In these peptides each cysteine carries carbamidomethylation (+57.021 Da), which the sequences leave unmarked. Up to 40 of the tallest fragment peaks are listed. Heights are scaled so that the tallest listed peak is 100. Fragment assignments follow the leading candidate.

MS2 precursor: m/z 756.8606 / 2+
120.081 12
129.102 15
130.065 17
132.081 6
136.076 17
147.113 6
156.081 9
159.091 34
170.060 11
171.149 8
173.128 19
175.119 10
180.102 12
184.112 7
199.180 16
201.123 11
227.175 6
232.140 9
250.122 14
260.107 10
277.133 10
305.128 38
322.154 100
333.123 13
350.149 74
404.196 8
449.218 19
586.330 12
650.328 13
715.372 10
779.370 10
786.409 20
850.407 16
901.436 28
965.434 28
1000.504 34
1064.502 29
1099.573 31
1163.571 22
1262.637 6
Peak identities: {"175.119": "y_1 +R", "232.140": "y_2 +G", "650.328": "y_6", "779.370": "y_7 +E", "850.407": "y_8 +A", "965.434": "y_9 +D", "1064.502": "y_10 +V", "1163.571": "y_11 +V", "350.149": "b_2 +WY", "449.218": "b_3 +V", "586.330": "y_6-CH4SO", "715.372": "y_7-CH4SO", "786.409": "y_8-CH4SO", "901.436": "y_9-CH4SO", "1000.504": "y_10-CH4SO", "1099.573": "y_11-CH4SO", "1262.637": "y_12-CH4SO", "322.154": "a_2", "136.076": "immonium Y", "159.091": "immonium W"}
Sequence: WYVVDAEGM[Oxidation]TLGR [firm, 99%]
Modified residues: oxidation on M9 | Calculated monoisotopic mass: 1511.7079 Da | Mass error: -0.8 ppm | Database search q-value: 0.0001 | Protein match: Large ribosomal subunit protein uL13 (rplM, C7G8L1) | Location: 15-27

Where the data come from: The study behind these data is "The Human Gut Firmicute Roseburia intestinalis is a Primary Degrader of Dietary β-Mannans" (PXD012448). The sample is from Roseburia intestinalis L1-82. Conditions of this sample: strain: L1-82; genome: PRJNA30005; medium: YCFA with 0.5% glucose; time: mid-exponential phase. Protease used: trypsin. Run on Q Exactive, fragmented with HCD.